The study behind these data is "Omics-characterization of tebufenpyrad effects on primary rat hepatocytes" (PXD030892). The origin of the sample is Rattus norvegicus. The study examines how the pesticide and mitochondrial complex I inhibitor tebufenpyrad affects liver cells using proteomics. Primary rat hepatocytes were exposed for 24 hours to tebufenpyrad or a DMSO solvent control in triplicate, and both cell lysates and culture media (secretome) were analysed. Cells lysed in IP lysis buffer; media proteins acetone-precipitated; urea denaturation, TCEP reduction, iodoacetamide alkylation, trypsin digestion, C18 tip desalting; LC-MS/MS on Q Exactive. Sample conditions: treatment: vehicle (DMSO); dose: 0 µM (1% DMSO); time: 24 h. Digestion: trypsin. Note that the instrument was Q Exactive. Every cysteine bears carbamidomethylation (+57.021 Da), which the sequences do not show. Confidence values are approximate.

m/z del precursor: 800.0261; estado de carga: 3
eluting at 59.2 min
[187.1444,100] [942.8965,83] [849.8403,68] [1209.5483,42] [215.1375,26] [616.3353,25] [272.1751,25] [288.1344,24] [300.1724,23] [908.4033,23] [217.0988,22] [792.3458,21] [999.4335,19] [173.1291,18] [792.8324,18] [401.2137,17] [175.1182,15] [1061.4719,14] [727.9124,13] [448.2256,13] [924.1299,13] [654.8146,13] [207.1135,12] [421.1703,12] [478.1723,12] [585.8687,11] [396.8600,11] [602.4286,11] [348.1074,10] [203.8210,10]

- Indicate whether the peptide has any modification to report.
  No reportable modification.

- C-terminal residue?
  Residue: arginine (R).

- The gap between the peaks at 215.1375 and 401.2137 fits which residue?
  The two peaks differ by 186.0762; this matches tryptophan (W), residue mass 186.0793.

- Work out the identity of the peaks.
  {"y1": 175.1182, "y3": 448.2256, "y7": 908.4033, "y10": 1209.5483, "y11++": 654.8146, "y13++": 792.3458, "y14++": 849.8403, "y15++": 942.8965, "y16++": 999.4335, "b2": 215.1375, "b3": 401.2137, "a2": 187.1444}

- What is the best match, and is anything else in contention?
  TLWLWDCDVTAEGCKDLCR
Confidence: 99%
Other possibilities: none close

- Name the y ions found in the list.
  y1, y3, y7, y10, y11, y13, y14, y15 and y16.

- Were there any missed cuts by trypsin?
  Missed after K15; count 1.

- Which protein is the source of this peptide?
  Ribonuclease inhibitor (Rnh1, P29315), residues 255 to 273.

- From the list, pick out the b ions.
  b2 and b3.